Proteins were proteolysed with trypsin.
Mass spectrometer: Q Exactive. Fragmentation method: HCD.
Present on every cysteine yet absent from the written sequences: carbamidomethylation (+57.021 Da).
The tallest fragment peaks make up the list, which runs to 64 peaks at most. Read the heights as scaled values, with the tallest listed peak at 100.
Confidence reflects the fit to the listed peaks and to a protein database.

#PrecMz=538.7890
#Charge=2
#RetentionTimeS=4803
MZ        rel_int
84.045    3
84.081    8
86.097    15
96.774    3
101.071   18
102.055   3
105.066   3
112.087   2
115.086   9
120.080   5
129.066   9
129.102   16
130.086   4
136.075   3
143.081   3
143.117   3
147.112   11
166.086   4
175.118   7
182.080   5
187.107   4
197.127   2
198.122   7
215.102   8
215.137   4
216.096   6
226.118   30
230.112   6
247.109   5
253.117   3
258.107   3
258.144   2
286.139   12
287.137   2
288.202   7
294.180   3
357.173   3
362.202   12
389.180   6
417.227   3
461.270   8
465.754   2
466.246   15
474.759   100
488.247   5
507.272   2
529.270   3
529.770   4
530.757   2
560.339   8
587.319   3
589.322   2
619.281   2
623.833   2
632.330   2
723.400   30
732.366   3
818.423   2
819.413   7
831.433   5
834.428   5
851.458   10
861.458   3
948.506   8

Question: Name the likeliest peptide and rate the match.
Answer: GAPQYVVSQK (confident)

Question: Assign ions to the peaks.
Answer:
84.045: imm. Q-17
84.081: imm. K-17
101.071: a2
129.066: b2
129.102: y1-18
130.086: y1-17
136.075: imm. Y
147.112: y1
187.107: internal VS
198.122: a3
216.096: internal SQ
226.118: b3
258.144: y2-17
362.202: y3
389.180: internal PQY
417.227: y7-18^2
461.270: y4
465.754: y8-18^2
466.246: y8-17^2
474.759: y8^2
488.247: internal PQYV
560.339: y5
587.319: internal PQYVV
723.400: y6
834.428: y7-17
851.458: y7
948.506: y8

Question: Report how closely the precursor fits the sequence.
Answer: Referenced to the computed m/z of 538.7904, the error is -2.6 ppm.

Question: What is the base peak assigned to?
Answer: The signal at m/z 474.759 corresponds to y8^2, namely the last 8 residues (PQYVVSQK), charge 2+.

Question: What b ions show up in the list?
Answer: b2 and b3.